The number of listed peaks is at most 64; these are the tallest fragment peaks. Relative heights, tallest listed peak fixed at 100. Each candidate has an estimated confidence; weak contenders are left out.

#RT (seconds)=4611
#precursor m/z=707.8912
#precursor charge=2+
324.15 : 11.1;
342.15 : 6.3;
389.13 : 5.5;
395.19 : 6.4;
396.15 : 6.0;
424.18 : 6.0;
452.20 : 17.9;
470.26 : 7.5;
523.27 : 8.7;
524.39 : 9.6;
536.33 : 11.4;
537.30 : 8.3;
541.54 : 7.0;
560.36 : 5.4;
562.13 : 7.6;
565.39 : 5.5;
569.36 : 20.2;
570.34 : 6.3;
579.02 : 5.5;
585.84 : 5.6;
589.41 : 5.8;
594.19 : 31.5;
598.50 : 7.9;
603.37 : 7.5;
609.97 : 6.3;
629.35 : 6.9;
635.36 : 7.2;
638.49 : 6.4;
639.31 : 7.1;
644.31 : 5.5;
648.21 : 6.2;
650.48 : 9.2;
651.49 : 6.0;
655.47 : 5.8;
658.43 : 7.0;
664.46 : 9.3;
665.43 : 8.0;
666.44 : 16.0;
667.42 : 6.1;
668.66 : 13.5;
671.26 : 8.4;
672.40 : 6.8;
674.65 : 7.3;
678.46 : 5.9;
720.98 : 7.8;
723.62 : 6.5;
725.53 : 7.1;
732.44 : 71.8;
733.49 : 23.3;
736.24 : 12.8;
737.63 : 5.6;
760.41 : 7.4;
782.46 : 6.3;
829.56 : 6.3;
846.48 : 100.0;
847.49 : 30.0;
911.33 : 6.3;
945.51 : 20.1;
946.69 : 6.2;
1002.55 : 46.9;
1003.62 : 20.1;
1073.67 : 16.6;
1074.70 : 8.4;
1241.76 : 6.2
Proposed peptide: EVLAGVNPVM(ox)ITR
Confidence: 99%
Modified residues: oxidation on M10
Elemental formula: C61H107N17O19S
Share of listed intensity explained: 62%
Backbone bonds with an ion: 8 of 12
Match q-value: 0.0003
Residues whose order the peaks leave open: E1-V2, M10-R13
Assigned peaks:
- 536.33: y4
- 635.36: y5
- 732.44: y6
- 846.48: y7
- 945.51: y8
- 1002.55: y9
- 1073.67: y10
- 594.19: y11 2+
- 342.15: b3
- 470.26: b5
- 569.36: b6
- 324.15: b3-H2O
- 395.19: b4-H2O
- 452.20: b5-H2O
- 666.44: b7-NH3
- 570.34: b6 iso1
- 667.42: b7-NH3 iso1
- 733.49: y6 iso1
- 847.49: y7 iso1
- 946.69: y8 iso1
- 1003.62: y9 iso1
- 1074.70: y10 iso1

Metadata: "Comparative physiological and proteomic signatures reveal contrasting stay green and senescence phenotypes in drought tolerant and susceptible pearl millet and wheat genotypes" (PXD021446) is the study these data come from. Species in the dataset: Triticum aestivum and [Pennisetum] glaucum subsp. monodii. Recorded for this sample: extract: total protein, SDS-PAGE pre-fractionated, in-gel tryptic digest. The protein sample was treated with trypsin for digestion. How were the spectra acquired? On LTQ Orbitrap Elite, using CID. MS2 resolution: low (0.5 m/z tolerance).